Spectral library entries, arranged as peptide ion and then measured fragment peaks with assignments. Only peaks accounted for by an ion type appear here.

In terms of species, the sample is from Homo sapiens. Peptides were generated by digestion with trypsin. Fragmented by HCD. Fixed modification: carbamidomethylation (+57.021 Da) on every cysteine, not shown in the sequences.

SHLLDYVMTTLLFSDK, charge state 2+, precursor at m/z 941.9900
[110.072,1] (H immonium),
[120.082,5] (F immonium),
[129.103,3] (y1-H2O),
[130.087,2] (y1-NH3),
[136.076,2] (Y immonium),
[147.113,3] (y1),
[197.104,4] (a2),
[197.130,2] (internal-TL-H2O),
[201.124,2] (internal-LD-CO),
[207.088,2] (b2-H2O),
[215.141,3] (internal-TL),
[225.098,100] (b2),
[229.121,2] (internal-LD),
[320.172,4] (b3-H2O),
[338.182,71] (b3),
[349.173,15] (y3),
[451.268,9] (b4),
[496.242,14] (y4),
[548.288,2] (b5-H2O),
[566.293,17] (b5),
[609.327,11] (y5),
[722.404,7] (y6),
[729.359,10] (b6),
[800.433,3] (a7),
[823.456,5] (y7),
[828.431,11] (b7),
[924.510,11] (y8),
[1055.534,18] (y9),
[1143.547,4] (b10-H2O),
[1154.611,10] (y10),
[1317.675,17] (y11),
[1432.708,23] (y12),
[1545.804,18] (y13),
[1658.895,16] (y14)
Confidence: very strong

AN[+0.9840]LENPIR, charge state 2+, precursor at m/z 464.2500
[112.088,1] (R-NH3 immonium),
[158.093,5] (y1-NH3),
[159.078,8] (a2),
[169.061,1] (b2-H2O),
[175.120,32] (y1),
[183.150,6] (internal-PI-CO),
[187.073,13] (b2),
[201.124,12] (internal-N[+0.9840]L-CO),
[211.145,3] (internal-PI),
[215.140,13] (internal-LE-CO),
[226.084,2] (internal-EN-H2O),
[229.120,4] (internal-N[+0.9840]L),
[243.135,14] (internal-LE),
[244.094,1] (internal-EN),
[282.146,2] (b3-H2O),
[288.205,4] (y2),
[300.157,4] (b3),
[325.188,1] (internal-NPI),
[357.178,2] (internal-LEN),
[367.245,2] (y3-H2O),
[368.231,8] (y3-NH3),
[385.258,49] (y3),
[481.294,3] (y4-H2O),
[482.275,19] (y4-NH3),
[499.301,100] (y4),
[610.335,9] (y5-H2O),
[628.344,58] (y5),
[741.428,37] (y6),
[856.454,5] (y7)
Confidence: very strong

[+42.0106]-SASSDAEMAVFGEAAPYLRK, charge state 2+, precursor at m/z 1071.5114
[129.102,5] (y1-H2O),
[147.112,6] (y1),
[183.076,16] (b2-H2O),
[201.087,16] (b2),
[260.123,10] (a3),
[270.108,14] (b3-H2O),
[272.087,4] (internal-SSD-H2O),
[288.118,32] (b3),
[290.098,8] (internal-SSD),
[303.213,16] (y2),
[332.127,5] (internal-AEM),
[357.140,27] (b4-H2O),
[361.135,15] (internal-ASSD),
[375.150,12] (b4),
[403.142,7] (internal-SDAE),
[416.297,8] (y3),
[472.167,31] (b5-H2O),
[490.177,47] (b5),
[543.203,12] (b6-H2O),
[561.214,86] (b6),
[579.361,4] (y4),
[661.366,5] (y12 2+),
[672.246,14] (b7-H2O),
[676.413,88] (y5),
[690.256,99] (b7),
[726.885,10] (y13 2+),
[747.450,31] (y6),
[791.407,5] (y14 2+),
[803.286,6] (b8-H2O),
[818.487,29] (y7),
[821.297,50] (b8),
[826.925,19] (y15 2+),
[874.323,8] (b9-H2O),
[884.440,4] (y16 2+),
[892.333,66] (b9),
[927.954,8] (y17 2+),
[947.529,13] (y8),
[971.470,6] (y18 2+),
[991.402,25] (b10),
[1004.550,74] (y9),
[1006.987,5] (y19 2+),
[1062.506,12] (parent-H2O 2+),
[1138.469,5] (b11),
[1151.619,100] (y10),
[1250.687,51] (y11),
[1321.724,43] (y12),
[1452.765,28] (y13),
[1581.805,13] (y14),
[1652.844,5] (y15)
Confidence: very strong

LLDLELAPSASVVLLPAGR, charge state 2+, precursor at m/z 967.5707
[169.097,2] (internal-AP),
[175.119,4] (y1),
[185.092,2] (internal-PS),
[185.129,2] (internal-LA),
[199.180,5] (a2),
[201.123,8] (internal-LD-CO),
[215.139,5] (internal-LE-CO),
[226.119,1] (internal-PAG),
[227.175,5] (b2),
[229.118,8] (internal-LD),
[243.133,11] (internal-LE),
[314.170,1] (internal-ELA),
[340.150,2] (internal-DLE-H2O),
[342.202,20] (b3),
[343.161,2] (internal-PSAS),
[356.218,5] (internal-LEL),
[358.160,12] (internal-DLE),
[383.204,6] (y4-NH3),
[400.229,25] (y4),
[427.253,2] (internal-LELA),
[442.230,2] (internal-PSASV),
[455.289,3] (b4),
[471.244,14] (internal-LDLE),
[513.312,6] (y5),
[526.322,2] (y11-H2O 2+),
[584.328,8] (b5),
[626.395,6] (y6),
[697.414,1] (b6),
[725.462,4] (y7),
[768.454,7] (b7),
[911.576,7] (y9),
[1148.683,1] (y12-H2O),
[1166.689,100] (y12),
[1237.725,21] (y13),
[1350.809,13] (y14),
[1479.871,6] (y15)
Confidence: very strong

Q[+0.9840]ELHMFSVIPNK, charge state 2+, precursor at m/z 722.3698
[110.072,11] (H immonium),
[129.103,13] (y1-H2O),
[130.087,3] (y1-NH3),
[147.113,9] (y1),
[184.109,1] (internal-PN-CO),
[212.103,17] (internal-PN),
[231.098,2] (a2),
[241.082,2] (b2-H2O),
[244.129,2] (y2-NH3),
[251.150,5] (internal-LH),
[259.094,7] (b2),
[261.156,16] (y2),
[269.107,2] (internal-HM),
[340.198,10] (y3-H2O),
[341.182,16] (y3-NH3),
[358.209,100] (y3),
[382.193,2] (internal-LHM),
[471.295,9] (y4),
[481.241,5] (a4),
[491.224,10] (b4-H2O),
[509.236,11] (b4),
[536.787,7] (y9 2+),
[593.331,3] (y10 2+),
[612.286,2] (a5),
[622.258,4] (b5-H2O),
[640.278,13] (b5),
[657.397,2] (y6),
[713.372,14] (parent-H2O 2+),
[769.331,5] (b6-H2O),
[787.342,10] (b6),
[804.465,14] (y7),
[856.368,9] (b7-H2O),
[874.379,8] (b7),
[935.505,11] (y8),
[945.459,5] (a8),
[955.437,23] (b8-H2O),
[973.438,12] (b8),
[1068.518,10] (b9-H2O),
[1072.558,3] (y9),
[1086.535,20] (b9)
Confidence: very strong